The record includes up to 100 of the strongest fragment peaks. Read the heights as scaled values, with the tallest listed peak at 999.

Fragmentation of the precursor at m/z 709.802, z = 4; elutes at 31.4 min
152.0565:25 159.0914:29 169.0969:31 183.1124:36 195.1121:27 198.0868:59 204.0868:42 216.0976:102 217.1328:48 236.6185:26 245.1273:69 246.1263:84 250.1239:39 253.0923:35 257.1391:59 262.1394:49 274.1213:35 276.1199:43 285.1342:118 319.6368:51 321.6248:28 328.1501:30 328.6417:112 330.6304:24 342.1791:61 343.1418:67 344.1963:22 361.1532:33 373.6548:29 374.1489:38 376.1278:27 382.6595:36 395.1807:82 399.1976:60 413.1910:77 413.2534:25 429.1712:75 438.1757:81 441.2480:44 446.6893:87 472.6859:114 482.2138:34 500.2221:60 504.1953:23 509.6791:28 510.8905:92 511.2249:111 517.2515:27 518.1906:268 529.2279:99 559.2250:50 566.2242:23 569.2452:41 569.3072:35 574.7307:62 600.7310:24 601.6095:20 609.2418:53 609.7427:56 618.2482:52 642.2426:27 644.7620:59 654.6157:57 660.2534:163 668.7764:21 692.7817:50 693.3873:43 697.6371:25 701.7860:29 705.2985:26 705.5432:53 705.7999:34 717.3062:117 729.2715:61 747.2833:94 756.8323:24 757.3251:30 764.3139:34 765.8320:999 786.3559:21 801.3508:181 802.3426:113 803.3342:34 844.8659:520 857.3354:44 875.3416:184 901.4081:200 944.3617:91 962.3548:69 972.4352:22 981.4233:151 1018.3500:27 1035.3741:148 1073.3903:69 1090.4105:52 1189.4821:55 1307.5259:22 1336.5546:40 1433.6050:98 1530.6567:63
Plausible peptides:
* HFQSC[Carbamidomethyl]SQC[Carbamidomethyl]LSAPPFVQC[Carbamidomethyl]GWC[Carbamidomethyl]HDK: 99%
Molecular formula: C121H174N36O36S4
Calculated mass: 2835.1774 Da
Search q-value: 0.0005
Observed mass: 2835.179 Da
Stretches of unproven order: H1-F2, C17-W19, D22-K23
Annotated peaks: 262.1394 = y2 | 399.1976 = y3 | 559.2250 = y4 | 962.3548 = y7 | 1090.4105 = y8 | 1189.4821 = y9 | 1336.5546 = y10 | 668.7764 = y10^2 | 1433.6050 = y11 | 717.3062 = y11^2 | 1530.6567 = y12 | 765.8320 = y12^2 | 510.8905 = y12^3 | 801.3508 = y13^2 | 844.8659 = y14^2 | 901.4081 = y15^2 | 981.4233 = y16^2 | 654.6157 = y16^3 | 285.1342 = b2 | 413.1910 = b3 | 500.2221 = b4 | 660.2534 = b5 | 330.6304 = b5^2 | 747.2833 = b6 | 374.1489 = b6^2 | 875.3416 = b7 | 438.1757 = b7^2 | 1035.3741 = b8 | 518.1906 = b8^2 | 574.7307 = b9^2 | 618.2482 = b10^2 | 1073.3903 = y8-NH3 | 756.8323 = y12-H2O^2 | 757.3251 = y12-NH3^2 | 395.1807 = b3-H2O | 482.2138 = b4-H2O | 642.2426 = b5-H2O | 321.6248 = b5-H2O^2 | 729.2715 = b6-H2O | 857.3354 = b7-H2O | 429.1712 = b7-H2O^2 | 1018.3500 = b8-NH3 | 509.6791 = b8-NH3^2 | 566.2242 = b9-NH3^2 | 609.2418 = b10-H2O^2 | 644.7620 = b11-H2O^2 | 257.1391 = a2 | 705.2985 = prec-H2O^4 | 705.5432 = prec-NH3^4 | 169.0969 = int. AP | 195.1121 = int. PP | 198.0868 = int. QS-H2O | 216.0976 = int. QS | 217.1328 = int. PF-CO | 245.1273 = int. PF | 246.1263 = int. C[Carbamidomethyl]L-CO | 253.0923 = int. HD | 274.1213 = int. C[Carbamidomethyl]L | 342.1791 = int. PPF | 343.1418 = int. C[Carbamidomethyl]LS-H2O | 344.1963 = int. PFV | 361.1532 = int. C[Carbamidomethyl]LS | 376.1278 = int. QSC[Carbamidomethyl] | 441.2480 = int. PPFV | 569.3072 = int. PPFVQ | 159.0914 = Imm-W | 511.2249 = y12^3+i | 609.7427 = b10-H2O^2+i | 705.7999 = prec-NH3^4+i

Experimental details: Protein cleavage by trypsin. For these spectra the fragmentation method was HCD.